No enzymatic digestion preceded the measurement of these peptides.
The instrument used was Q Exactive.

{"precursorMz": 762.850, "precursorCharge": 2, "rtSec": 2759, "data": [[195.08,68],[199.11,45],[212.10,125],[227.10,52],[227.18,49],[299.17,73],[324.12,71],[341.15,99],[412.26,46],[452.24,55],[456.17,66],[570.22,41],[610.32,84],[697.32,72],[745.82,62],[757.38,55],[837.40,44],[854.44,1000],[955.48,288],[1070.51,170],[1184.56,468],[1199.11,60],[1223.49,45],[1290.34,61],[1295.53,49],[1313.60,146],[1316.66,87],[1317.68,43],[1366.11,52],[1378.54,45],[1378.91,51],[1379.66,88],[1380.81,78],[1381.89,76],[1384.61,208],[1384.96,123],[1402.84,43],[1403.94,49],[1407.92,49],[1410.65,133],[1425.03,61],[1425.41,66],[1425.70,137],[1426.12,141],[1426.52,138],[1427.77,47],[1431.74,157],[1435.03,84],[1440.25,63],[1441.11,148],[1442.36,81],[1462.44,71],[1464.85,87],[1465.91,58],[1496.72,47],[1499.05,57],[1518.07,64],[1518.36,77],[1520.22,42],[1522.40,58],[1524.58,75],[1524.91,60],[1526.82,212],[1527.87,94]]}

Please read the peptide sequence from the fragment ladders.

The precursor at m/z 762.850, charge 2+, has a neutral mass of 1523.685 Da.

y series from the C-terminal end, starting value H2O + H+ (19.018):
y ion 452.24: +433.22 = residues not identified by this step
y ion 610.32: +158.08 = perhaps A + S, or G + T (order unknown)
y ion 757.38: +147.06 = F
y ion 854.44: +97.06 = P
y ion 955.48: +101.04 = T
y ion 1070.51: +115.03 = D
y ion 1184.56: +114.05 = N
y ion 1313.60: +129.04 = E
y ion 1410.65: +97.05 = P
Remaining mass between the last y ion and MH+: 114.04 = N

b ladder, read from the N-terminal end, beginning with a proton (1.007):
b2 212.10: +211.09 = perhaps N + P (order unknown)
b3 341.15: +129.05 = E
b5 570.22: +229.07 = perhaps D + N (order unknown)

Result: NPENDTPF[158.08][433.22], incomplete where a mass is shown.

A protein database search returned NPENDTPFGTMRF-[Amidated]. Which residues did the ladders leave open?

- GT: calculated 158.069, observed 158.08
- MRF-[Amidated]: calculated 433.226, observed 433.22
The whole peptide comes to 1523.683 Da, against 1523.685 measured.

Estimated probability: 0.99
Peak labels:
854.44: y7
1184.56: y10
955.48: y8
1070.51: y9
1313.60: y11
1410.65: y12
212.10: b2
341.15: b3
610.32: y5
697.32: y12-NH3 2+
324.12: b3-NH3
195.08: b2-NH3
456.17: internal PEND
757.38: y6
452.24: y3
227.10: internal PE
199.11: internal TP
837.40: y7-NH3
570.22: b5